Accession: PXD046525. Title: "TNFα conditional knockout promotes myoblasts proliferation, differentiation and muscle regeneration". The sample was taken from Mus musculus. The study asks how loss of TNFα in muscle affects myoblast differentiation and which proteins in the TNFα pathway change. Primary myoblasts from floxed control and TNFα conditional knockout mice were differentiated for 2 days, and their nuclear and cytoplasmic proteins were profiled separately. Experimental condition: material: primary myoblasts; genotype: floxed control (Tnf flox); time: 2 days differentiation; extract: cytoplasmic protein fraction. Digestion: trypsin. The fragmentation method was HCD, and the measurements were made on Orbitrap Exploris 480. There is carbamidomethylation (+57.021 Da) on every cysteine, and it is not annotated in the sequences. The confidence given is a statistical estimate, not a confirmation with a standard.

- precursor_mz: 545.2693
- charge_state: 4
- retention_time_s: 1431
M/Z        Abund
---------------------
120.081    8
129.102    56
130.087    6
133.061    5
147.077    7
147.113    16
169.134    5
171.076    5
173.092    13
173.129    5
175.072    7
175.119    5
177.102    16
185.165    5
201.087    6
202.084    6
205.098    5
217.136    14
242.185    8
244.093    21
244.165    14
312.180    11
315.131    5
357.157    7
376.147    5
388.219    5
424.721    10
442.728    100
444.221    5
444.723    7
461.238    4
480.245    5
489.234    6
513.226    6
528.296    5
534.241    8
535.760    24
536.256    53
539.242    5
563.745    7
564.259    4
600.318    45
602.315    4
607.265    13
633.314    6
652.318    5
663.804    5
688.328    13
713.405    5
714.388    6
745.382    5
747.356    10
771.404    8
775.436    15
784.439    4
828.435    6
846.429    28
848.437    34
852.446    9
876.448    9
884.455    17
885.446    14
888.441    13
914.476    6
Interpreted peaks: y1+ +R 175.119 | y2+ +H 312.180 | y4+ +HD 564.259 | y9++ 513.226 | y10++ +T 563.745 | y11++ +S 607.265 | y12++ +L 663.804 | b8+ 852.446 | y3-H2O++ 205.098
Ranking:
- GTKPPLEELSTSATSDHDHR | 90%
Modified residues: none
Molecular formula: C90H144N28O35
Share of listed intensity explained: 8%
Bond coverage: 7 of 19
Source protein: Podoplanin (Pdpn, Q62011)
Species: Mus musculus